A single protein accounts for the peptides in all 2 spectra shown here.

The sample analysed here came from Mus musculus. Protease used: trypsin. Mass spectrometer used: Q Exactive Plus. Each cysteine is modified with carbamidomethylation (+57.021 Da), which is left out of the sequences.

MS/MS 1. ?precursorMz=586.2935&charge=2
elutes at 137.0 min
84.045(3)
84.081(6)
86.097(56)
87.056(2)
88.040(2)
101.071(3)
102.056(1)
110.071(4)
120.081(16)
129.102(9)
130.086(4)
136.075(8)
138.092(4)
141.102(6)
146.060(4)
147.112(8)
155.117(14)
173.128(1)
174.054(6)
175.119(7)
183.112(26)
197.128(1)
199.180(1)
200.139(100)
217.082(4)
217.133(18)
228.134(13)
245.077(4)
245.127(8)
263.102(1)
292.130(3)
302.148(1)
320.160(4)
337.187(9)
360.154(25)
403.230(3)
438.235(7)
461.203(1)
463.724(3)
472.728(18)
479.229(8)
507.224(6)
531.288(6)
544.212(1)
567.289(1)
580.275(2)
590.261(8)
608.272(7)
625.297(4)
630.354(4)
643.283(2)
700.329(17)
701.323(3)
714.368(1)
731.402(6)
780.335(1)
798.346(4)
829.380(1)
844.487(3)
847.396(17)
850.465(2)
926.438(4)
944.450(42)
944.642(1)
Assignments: 147.11 y1 +K | 337.19 y2 +W[+3.9949] | 438.24 y3 +T | 700.33 y5 +DF | 847.40 y6 +F | 944.45 y7 +P | 472.73 y7++ | 228.13 b2 +NL | 129.10 y1-H2O | 130.09 y1-NH3 | 320.16 y2-NH3 | 567.29 y4-H2O | 829.38 y6-H2O | 926.44 y7-H2O | 463.72 y7-H2O++ | 87.06 a1 | 200.14 a2 | 217.13 int(PF-CO) | 245.13 int(PF) | 263.10 int(FD) | 292.13 int(TW[+3.9949]) | 360.15 int(PFD) | 507.22 int(PFDF) | 608.27 int(PFDFT) | 798.35 int(PFDFTW[+3.9949]) | 84.08 immonium K-NH3 | 86.10 immonium L/I | 88.04 immonium D | 120.08 immonium F
Candidate sequences:
1) NLPFDFTW[+3.9949]K (good, 90%)

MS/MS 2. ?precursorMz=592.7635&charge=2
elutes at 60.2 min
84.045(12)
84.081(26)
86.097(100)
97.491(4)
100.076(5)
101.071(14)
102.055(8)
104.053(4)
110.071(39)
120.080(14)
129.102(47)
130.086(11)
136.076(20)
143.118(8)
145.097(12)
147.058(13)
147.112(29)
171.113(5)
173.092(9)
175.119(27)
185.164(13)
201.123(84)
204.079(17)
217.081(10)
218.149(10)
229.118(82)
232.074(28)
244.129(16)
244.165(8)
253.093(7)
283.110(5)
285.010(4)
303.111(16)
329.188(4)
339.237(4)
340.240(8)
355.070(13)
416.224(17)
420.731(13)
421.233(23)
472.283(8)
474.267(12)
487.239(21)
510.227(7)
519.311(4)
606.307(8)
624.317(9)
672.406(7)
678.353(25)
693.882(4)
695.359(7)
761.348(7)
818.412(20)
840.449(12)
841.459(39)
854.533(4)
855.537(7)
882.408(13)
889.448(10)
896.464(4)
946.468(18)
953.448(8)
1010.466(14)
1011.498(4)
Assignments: 175.12 y1 +R | 474.27 y4 +GLE | 678.35 y6 +GF | 882.41 y8 +GM[+15.9949] | 953.45 y9 +A | 1010.47 y10 +G | 232.07 b2 +[+43.0058]-MG | 303.11 b3 +A | 818.41 y8-CH4SO | 889.45 y9-CH4SO | 946.47 y10-CH4SO | 147.06 a1 | 204.08 a2 | 84.05 immonium E-H2O | 86.10 immonium L/I | 102.06 immonium E | 104.05 immonium M | 120.08 immonium F
Candidate sequences:
1) [+43.0058]-MGAGM[+15.9949]GFGLER (good, 85%)
2) something else (speculative, 15%)

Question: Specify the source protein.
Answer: Heterogeneous nuclear ribonucleoprotein M (Hnrnpm, Q9D0E1).

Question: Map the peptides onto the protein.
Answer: MGAGMGFGLER (485-495), NLPFDFTWK (658-666).

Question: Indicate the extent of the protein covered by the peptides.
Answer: Covered residues: 20/729 (3%).